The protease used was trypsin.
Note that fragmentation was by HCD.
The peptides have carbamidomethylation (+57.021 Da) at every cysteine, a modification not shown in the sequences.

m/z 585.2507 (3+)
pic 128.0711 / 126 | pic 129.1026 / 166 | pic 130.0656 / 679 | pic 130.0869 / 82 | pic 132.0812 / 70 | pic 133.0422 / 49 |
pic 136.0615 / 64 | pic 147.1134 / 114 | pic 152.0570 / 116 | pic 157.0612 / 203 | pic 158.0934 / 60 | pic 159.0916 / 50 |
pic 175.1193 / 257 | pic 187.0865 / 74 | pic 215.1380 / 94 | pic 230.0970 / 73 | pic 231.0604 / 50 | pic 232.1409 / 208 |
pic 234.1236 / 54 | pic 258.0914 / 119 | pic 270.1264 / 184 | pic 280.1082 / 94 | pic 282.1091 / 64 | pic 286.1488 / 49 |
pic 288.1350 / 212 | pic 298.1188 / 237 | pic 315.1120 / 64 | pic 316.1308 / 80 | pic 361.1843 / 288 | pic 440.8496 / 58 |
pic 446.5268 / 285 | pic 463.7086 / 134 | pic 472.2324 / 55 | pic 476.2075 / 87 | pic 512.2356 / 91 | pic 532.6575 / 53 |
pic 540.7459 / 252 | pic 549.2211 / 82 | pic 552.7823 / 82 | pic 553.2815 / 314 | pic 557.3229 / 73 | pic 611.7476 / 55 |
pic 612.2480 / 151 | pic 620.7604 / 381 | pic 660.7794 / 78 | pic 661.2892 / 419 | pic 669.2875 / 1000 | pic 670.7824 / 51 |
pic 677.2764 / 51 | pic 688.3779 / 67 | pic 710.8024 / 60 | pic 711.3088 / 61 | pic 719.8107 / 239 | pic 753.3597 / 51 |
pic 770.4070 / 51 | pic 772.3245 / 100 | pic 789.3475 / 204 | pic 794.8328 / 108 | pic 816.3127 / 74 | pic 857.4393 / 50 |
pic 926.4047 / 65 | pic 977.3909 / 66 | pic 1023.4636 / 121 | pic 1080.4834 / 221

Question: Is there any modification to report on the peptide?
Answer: No reportable modification.

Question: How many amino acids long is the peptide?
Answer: Residues: 15.

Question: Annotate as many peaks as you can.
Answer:
- 175.1193: y1 +R
- 232.1409: y2 +G
- 361.1843: y3 +E
- 476.2075: y4 +D
- 661.2892: y6 +GQ
- 789.3475: y7 +Q
- 926.4047: y8 +H
- 463.7086: y8 2+
- 1023.4636: y9 +P
- 512.2356: y9 2+
- 1080.4834: y10 +G
- 540.7459: y10 2+
- 620.7604: y11 2+ +C
- 669.2875: y12 2+ +P
- 446.5268: y12 3+
- 719.8107: y13 2+ +T
- 316.1308: b2 +EW
- 158.0934: y1-NH3
- 230.0970: y4-NH3 2+
- 772.3245: y7-NH3
- 612.2480: y11-NH3 2+
- 660.7794: y12-NH3 2+
- 710.8024: y13-H2O 2+
- 298.1188: b2-H2O
- 288.1350: a2
- 258.0914: internal PC
- 315.1120: internal PCG
- 549.2211: internal PCGPH
- 133.0422: imm. C(cam)
- 159.0916: imm. W
- 711.3088: y13-H2O 2+ isotope

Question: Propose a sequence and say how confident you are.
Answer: {"EWTPCGPHQGQDEGR": "99%"}